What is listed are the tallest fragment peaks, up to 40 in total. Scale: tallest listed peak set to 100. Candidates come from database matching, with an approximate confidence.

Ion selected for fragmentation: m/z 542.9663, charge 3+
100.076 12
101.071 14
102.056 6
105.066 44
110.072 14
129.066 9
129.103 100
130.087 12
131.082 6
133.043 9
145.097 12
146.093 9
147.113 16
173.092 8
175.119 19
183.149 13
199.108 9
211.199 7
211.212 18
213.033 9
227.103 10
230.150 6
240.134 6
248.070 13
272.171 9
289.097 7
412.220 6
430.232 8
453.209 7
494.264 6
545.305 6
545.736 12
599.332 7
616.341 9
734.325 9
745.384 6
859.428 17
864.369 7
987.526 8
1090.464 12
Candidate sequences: unassigned
Neutral mass: 1625.877 Da

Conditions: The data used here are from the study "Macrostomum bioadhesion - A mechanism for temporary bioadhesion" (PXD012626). This sample is of Macrostomum lignano origin. Experimental condition: strain: DV1; material: tail tissue; extract: deglycosylated. Enzyme: trypsin. Instrument: Q Exactive (fragmentation by HCD).